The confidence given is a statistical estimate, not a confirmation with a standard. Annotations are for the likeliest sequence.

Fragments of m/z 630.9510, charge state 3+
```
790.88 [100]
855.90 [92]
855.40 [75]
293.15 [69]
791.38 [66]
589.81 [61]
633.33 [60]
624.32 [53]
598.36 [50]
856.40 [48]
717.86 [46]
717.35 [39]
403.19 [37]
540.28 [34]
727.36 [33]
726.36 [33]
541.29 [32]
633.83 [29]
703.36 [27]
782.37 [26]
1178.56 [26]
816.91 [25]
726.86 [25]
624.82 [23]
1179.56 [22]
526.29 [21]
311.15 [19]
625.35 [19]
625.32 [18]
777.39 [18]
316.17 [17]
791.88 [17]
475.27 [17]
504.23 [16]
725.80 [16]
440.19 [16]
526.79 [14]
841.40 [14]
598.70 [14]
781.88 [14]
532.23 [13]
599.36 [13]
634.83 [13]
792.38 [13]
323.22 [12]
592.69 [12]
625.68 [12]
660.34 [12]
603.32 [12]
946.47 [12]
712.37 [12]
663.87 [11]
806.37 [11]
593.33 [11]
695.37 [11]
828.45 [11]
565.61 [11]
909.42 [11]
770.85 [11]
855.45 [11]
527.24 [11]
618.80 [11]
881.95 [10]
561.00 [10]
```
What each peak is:
- y2 +EY, 311.15
- y3 +E, 440.19
- y15^2, 881.95
- b3 +KGH, 323.22
- b8, 909.42
- b10^2 +GL, 540.28
- b11 +V, 1178.56
- b11^2, 589.81
- b12^2 +S, 633.33
- b13^2 +W, 726.36
- b14^2 +E, 790.88
- b15^2 +E, 855.40
- y5-H2O, 695.37
- b7-NH3, 777.39
- b13-H2O^2, 717.35
- b14-H2O^2, 781.88
- b11 iso1, 1179.56
Best match: KGHDLNEDGLVSWEEY, 99%
Molecular formula: C83H119N21O30; Monoisotopic mass: 1889.8432 Da; Bond coverage: 9 of 15; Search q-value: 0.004; Protein: Calumenin (CALU, O43852); Position in protein: 114-129; Taxon: Homo sapiens; Observed mass: 1889.831 Da; Residues the ladder does not order: G2-H3, D4-D8, G9-L10

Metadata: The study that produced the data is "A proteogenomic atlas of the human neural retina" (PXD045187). Source organism: Homo sapiens. Sample details: material: neural retina; clinical group: healthy (no visual impairment). Proteins were digested with chymotrypsin. Data acquired on timsTOF Pro 2. Fragment m/z values are accurate only to about 0.5.